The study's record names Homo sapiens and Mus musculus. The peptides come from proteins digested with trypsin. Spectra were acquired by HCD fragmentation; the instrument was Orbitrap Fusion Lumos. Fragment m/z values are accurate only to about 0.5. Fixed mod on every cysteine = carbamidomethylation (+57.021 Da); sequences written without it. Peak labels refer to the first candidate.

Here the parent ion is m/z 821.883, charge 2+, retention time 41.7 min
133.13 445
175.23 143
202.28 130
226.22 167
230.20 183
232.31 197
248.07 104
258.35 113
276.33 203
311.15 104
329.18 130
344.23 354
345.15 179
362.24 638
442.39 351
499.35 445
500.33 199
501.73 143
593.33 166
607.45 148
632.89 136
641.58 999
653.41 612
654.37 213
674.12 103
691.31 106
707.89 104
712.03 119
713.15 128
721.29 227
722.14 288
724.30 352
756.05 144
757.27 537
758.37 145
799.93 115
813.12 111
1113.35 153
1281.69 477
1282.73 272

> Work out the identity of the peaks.
175.23 y1, 232.31 y2, 442.39 y4, 653.41 y6, 724.30 y7, 1113.35 y12, 1281.69 y14, 641.58 y14++, 721.29 y15++, 202.28 b2, 362.24 b3, 674.12 b7, 756.05 y16-H2O++, 344.23 b3-H2O, 813.12 p-H2O++, 654.37 y6 isotope, 1282.73 y14 isotope

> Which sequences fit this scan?
#1 NSCPAGSASSAPNPLGR, probability 99%